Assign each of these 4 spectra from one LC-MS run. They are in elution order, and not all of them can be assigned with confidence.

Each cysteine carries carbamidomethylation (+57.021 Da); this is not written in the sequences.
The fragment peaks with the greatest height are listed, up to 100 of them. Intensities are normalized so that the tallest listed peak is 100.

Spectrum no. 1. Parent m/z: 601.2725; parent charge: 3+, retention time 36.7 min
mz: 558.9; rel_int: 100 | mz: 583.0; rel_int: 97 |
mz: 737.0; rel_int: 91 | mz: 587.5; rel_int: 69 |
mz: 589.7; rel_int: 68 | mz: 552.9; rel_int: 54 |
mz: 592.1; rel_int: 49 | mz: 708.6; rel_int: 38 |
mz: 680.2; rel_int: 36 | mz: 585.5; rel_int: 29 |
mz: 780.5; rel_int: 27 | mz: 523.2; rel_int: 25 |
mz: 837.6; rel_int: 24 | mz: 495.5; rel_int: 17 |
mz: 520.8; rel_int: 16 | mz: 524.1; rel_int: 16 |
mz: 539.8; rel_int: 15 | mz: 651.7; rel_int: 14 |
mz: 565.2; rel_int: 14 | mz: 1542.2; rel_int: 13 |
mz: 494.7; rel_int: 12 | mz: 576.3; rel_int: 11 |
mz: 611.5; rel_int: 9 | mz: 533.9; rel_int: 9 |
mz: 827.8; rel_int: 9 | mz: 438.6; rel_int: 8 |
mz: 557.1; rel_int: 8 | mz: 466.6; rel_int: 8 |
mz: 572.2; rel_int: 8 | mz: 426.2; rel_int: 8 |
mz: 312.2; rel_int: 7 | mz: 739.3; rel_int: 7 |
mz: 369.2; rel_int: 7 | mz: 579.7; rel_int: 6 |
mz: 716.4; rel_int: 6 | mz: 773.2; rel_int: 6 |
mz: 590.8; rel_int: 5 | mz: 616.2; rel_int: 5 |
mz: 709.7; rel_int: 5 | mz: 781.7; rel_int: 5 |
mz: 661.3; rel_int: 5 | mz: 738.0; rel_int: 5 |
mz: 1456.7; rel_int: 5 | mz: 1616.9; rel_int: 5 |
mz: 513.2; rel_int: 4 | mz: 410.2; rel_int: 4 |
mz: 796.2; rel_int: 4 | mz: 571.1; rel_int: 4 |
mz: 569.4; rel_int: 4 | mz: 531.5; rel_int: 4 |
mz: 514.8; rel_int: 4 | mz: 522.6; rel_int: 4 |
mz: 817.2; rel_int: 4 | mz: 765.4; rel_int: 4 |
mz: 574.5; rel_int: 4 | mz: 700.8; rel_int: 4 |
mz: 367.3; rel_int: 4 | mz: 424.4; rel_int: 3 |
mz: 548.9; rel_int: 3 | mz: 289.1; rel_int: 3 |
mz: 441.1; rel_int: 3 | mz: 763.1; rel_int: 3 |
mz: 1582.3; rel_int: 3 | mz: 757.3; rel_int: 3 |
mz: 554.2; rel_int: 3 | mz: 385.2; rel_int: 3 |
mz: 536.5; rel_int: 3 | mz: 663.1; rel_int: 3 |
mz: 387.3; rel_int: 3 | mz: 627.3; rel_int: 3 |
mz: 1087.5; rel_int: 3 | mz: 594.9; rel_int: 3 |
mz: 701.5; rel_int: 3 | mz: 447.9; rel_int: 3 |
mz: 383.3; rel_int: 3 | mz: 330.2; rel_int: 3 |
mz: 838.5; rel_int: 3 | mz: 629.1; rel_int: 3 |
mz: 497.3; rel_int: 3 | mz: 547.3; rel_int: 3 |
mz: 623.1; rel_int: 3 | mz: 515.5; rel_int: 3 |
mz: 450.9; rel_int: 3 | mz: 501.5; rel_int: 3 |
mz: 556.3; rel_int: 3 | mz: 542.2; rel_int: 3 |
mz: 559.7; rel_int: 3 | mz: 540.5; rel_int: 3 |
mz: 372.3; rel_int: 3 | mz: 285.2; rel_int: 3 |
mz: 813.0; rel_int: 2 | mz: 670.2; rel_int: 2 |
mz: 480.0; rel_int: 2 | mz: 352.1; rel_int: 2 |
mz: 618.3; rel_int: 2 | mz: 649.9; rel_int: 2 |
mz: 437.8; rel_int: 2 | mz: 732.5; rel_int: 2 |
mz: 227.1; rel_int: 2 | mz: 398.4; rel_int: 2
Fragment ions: 289.1 [y3], 312.2 [b5-H2O], 330.2 [b5], 369.2 [b6-H2O], 385.2 [y5-H2O], 387.3 [b6], 426.2 [b7-H2O], 466.6 [y12²⁺], 494.7 [y13²⁺], 520.8 [y21³⁺], 523.2 [y14²⁺], 539.8 [y22³⁺], 547.3 [y7], 558.9 [y15²⁺], 587.5 [y16²⁺], 651.7 [y17²⁺], 661.3 [y9], 680.2 [y18²⁺], 708.6 [y19²⁺], 737.0 [y20²⁺], 739.3 [b11-H2O], 780.5 [y21²⁺], 837.6 [y23²⁺], 1456.7 [b21], 1616.9 [y22]
Peptide: GAGGSGGGQGAGGGGRGGGSGGGGR (high)
Explained intensity: 46% | Source protein: Uncharacterized protein (TNCV_844411, A0A8X7BLG6) | Residues: 63-87

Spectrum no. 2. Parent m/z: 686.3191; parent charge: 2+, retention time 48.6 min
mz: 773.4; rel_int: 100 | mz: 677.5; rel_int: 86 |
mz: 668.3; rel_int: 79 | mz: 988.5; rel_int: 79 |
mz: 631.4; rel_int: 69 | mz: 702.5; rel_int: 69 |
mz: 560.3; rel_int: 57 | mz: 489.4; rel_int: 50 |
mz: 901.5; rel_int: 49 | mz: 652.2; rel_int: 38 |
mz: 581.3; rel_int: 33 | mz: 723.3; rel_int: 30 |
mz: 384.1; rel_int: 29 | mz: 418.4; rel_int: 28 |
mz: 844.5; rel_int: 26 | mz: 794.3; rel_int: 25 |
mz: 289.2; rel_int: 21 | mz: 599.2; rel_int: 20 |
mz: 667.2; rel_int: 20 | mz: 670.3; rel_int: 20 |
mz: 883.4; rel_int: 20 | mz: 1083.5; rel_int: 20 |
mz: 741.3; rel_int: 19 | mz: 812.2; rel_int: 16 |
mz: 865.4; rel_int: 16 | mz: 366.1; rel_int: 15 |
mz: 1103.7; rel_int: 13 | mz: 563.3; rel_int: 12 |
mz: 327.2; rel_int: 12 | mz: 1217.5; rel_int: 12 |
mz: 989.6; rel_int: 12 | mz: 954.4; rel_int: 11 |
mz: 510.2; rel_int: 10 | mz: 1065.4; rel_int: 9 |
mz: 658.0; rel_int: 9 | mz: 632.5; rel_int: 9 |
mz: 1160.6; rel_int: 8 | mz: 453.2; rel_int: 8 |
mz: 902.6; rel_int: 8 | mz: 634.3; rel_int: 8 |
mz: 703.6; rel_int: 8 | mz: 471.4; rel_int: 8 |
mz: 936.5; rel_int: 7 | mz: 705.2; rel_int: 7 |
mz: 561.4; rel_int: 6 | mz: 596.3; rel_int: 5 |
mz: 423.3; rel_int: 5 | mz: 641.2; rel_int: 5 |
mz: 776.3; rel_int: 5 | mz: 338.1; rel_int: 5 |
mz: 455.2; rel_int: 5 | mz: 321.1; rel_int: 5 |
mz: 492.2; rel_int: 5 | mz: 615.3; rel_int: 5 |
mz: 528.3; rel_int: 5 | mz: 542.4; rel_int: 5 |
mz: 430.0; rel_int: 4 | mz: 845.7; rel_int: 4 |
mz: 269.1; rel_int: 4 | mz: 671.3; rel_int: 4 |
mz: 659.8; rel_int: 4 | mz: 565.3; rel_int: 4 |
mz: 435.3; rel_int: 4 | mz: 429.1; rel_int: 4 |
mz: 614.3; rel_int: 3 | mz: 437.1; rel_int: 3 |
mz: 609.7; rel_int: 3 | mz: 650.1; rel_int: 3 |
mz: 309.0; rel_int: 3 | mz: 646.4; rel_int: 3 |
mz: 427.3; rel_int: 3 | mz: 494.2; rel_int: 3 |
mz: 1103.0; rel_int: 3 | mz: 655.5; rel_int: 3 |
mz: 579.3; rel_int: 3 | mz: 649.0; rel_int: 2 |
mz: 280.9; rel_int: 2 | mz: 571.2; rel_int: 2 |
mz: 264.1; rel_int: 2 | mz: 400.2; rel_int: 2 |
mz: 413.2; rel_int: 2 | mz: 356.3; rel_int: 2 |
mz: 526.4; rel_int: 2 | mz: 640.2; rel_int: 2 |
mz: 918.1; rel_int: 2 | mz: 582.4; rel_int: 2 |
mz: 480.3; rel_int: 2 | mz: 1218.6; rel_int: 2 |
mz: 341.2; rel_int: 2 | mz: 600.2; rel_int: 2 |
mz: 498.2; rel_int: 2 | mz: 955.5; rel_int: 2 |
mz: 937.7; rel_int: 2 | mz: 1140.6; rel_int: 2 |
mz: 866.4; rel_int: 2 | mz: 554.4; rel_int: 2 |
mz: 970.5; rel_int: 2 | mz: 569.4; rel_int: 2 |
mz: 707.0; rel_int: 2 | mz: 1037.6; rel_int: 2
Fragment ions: 269.1 [b4], 289.2 [y3], 366.1 [b5-H2O], 384.1 [b5], 400.2 [y4-H2O], 418.4 [y4], 453.2 [b6-H2O], 489.4 [y5], 510.2 [b7-H2O], 528.3 [b7], 542.4 [y6-H2O], 560.3 [y6], 561.4 [y6 M+1], 599.2 [b8], 600.2 [b8 M+1], 614.3 [y7-NH3], 631.4 [y7], 632.5 [y7 M+1], 652.2 [b9-H2O], 658.0 [y16²⁺], 670.3 [b9], 671.3 [b9 M+1], 677.5 [precursor-H2O²⁺], 702.5 [y8], 703.6 [y8 M+1], 723.3 [b10-H2O], 741.3 [b10], 773.4 [y9], 794.3 [b11-H2O], 812.2 [b11], 844.5 [y10], 845.7 [y10 M+1], 865.4 [b12-H2O], 883.4 [b12], 901.5 [y11], 902.6 [y11 M+1], 936.5 [b13-H2O], 954.4 [b13], 955.5 [b13 M+1], 970.5 [y12-H2O], 988.5 [y12], 989.6 [y12 M+1], 1083.5 [b14], 1140.6 [b15], 1160.6 [y14], 1217.5 [y15], 1218.6 [y15 M+1]
Peptide: GPGGDSGAAAAAAEGGR (high)
Explained intensity: 76% | Source protein: Major ampullate spidroin 3C variant 1 (MaSp3C1, A0A8X7BMM6) | Residues: 1170-1186

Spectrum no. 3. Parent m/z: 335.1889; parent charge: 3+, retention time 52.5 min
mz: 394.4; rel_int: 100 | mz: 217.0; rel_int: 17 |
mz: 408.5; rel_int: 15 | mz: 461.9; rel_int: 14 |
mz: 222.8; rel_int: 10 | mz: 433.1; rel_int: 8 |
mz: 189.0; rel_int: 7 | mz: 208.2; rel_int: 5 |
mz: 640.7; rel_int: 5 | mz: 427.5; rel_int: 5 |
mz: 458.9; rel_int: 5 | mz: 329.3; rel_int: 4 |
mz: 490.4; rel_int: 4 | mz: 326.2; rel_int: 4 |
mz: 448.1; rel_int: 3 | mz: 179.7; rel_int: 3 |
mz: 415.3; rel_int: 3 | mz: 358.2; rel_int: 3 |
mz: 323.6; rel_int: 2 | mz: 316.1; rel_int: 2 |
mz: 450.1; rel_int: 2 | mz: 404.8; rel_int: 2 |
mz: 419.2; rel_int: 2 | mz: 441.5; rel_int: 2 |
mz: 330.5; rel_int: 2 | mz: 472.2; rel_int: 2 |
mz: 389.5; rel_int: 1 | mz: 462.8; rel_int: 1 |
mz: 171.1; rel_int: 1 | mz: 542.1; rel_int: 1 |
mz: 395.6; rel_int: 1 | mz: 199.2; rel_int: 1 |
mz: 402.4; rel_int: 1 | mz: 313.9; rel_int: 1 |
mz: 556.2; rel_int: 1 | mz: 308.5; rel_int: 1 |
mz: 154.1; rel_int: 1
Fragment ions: 189.0 [a2], 217.0 [b2], 222.8 [y3²⁺], 394.4 [y6²⁺], 415.3 [b7²⁺], 458.9 [y7²⁺]
Peptide: SEITELRR (medium)

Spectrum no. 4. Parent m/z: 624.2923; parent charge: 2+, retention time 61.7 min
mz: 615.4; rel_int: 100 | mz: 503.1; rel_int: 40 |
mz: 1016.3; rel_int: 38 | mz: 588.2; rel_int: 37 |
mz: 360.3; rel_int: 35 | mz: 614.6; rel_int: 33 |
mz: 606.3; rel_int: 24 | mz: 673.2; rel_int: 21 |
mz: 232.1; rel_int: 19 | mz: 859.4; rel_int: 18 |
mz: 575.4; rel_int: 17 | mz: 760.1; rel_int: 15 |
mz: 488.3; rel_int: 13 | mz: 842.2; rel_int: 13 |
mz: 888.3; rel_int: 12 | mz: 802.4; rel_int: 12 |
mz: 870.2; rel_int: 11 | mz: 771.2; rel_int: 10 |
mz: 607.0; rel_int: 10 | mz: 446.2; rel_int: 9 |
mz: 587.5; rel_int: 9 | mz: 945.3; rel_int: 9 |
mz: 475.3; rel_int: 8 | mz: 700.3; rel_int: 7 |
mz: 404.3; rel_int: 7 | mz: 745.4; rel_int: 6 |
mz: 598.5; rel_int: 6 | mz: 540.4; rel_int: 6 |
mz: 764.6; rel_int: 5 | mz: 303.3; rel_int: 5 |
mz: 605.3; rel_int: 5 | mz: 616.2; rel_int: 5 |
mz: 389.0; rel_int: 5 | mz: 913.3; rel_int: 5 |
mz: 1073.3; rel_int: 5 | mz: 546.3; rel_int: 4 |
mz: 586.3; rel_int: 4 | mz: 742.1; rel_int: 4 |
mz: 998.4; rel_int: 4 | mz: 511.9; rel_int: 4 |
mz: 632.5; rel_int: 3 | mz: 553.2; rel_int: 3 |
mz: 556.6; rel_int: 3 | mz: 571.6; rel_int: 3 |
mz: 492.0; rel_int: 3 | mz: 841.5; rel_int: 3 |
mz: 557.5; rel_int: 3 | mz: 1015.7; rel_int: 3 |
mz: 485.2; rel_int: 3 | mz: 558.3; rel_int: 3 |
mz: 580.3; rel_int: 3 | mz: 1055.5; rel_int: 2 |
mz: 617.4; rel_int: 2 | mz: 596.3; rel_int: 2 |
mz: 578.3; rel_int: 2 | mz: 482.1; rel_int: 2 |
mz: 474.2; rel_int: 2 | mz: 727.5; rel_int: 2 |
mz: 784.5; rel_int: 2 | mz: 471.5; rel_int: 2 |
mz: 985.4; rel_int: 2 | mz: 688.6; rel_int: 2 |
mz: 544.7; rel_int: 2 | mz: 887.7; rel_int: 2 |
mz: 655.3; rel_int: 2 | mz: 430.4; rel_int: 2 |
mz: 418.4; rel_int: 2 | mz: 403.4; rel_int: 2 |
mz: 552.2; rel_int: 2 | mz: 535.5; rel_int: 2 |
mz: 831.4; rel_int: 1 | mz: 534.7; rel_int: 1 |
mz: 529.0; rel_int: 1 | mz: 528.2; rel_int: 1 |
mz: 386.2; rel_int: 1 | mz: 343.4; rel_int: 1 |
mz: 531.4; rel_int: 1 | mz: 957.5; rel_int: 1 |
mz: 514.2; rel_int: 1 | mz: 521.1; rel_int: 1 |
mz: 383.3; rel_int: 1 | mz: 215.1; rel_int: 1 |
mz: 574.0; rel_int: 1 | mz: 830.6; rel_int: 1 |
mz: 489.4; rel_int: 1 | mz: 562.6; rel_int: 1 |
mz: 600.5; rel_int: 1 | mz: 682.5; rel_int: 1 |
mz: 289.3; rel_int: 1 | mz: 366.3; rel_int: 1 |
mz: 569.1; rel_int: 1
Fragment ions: 232.1 [y2], 303.3 [y3], 360.3 [y4], 389.0 [b4], 446.2 [b5], 475.3 [a6], 485.2 [b6-H2O], 488.3 [y5], 489.4 [y5 M+1], 503.1 [b6], 511.9 [y11²⁺], 540.4 [y12²⁺], 575.4 [y6], 615.4 [precursor-H2O²⁺], 632.5 [y7], 673.2 [b8], 745.4 [y8], 760.1 [b9], 802.4 [y9], 841.5 [y10-H2O], 859.4 [y10], 870.2 [b10-H2O], 888.3 [b10], 945.3 [b11], 998.4 [b12-H2O], 1016.3 [b12], 1055.5 [b13-H2O], 1073.3 [b13]
Peptide: (pyro)-QGGYGGLGSQGAGR (high)
Explained intensity: 61%

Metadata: Species of origin: Trichonephila clavipes. Sample details: material: dragline silk. The proteins had been digested by trypsin. Instrument | LTQ Orbitrap. The fragment scans are low resolution (about ±0.5 m/z).